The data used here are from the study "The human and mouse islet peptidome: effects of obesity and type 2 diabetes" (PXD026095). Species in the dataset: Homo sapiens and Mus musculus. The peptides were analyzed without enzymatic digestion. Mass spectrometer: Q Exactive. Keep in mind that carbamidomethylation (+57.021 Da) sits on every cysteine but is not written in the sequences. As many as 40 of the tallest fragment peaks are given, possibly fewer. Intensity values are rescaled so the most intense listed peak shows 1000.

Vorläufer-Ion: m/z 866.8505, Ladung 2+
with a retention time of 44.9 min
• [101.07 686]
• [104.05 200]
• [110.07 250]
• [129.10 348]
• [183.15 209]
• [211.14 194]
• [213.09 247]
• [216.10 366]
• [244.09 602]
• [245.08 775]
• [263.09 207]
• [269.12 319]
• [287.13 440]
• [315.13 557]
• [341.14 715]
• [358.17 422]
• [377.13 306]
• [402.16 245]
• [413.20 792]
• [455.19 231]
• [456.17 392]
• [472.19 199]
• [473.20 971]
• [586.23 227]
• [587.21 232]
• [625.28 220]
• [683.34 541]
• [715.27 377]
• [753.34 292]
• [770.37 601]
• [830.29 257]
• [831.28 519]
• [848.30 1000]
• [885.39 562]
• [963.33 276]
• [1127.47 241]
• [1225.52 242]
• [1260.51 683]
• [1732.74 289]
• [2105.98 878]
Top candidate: ASQADPLSDPDQMNED
Confidence in the match: confident, 99%
Elemental formula: C68H105N19O32S
Calculated mass: 1731.6894 Da
Error: -1.7 ppm
Observed mass: 1731.686 Da
Marked peaks: 104.05 imm M, 183.15 internal PL-CO, 211.14 internal PL, 213.09 internal DP, 216.10 internal SQ, 244.09 internal DQ, 245.08 y2-H2O, 263.09 y2, 269.12 b3-H2O, 287.13 b3, 315.13 internal QAD, 341.14 b4-NH3, 358.17 b4, 377.13 y3, 402.16 internal SQAD, 413.20 internal DPLS, 455.19 b5-H2O, 456.17 b5-NH3, 472.19 internal PDQM, 473.20 b5, 586.23 internal PDQMN, 625.28 internal PLSDPD, 683.34 b7, 715.27 internal PDQMNE, 753.34 b8-NH3, 770.37 b8, 830.29 y7-H2O, 831.28 y7-NH3, 848.30 y7, 885.39 b9, 963.33 y8, 1225.52 b12, 1260.51 y11